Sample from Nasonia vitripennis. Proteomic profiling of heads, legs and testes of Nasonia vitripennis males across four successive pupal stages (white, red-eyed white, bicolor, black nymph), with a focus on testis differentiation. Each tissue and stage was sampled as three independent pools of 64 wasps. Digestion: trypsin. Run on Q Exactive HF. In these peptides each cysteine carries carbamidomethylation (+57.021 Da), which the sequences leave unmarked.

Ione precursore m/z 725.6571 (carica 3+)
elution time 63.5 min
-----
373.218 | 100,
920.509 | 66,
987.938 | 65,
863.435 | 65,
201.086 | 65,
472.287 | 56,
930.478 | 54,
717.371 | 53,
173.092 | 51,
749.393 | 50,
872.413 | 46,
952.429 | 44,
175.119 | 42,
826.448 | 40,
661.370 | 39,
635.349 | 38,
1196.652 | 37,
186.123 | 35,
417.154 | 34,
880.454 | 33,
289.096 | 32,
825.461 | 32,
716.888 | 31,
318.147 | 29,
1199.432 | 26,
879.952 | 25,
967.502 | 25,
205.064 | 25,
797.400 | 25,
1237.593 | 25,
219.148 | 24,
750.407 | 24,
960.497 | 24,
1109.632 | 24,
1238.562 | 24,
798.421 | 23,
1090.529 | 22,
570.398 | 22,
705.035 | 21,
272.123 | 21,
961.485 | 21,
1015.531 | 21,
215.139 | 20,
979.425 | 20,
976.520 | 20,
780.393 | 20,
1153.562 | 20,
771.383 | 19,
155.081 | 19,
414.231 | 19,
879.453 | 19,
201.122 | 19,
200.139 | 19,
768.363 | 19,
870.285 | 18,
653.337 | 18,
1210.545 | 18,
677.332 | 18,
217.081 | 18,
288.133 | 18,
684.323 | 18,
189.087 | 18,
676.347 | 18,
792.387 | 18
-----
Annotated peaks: no ion series assigned
Sequence: no peptide assigned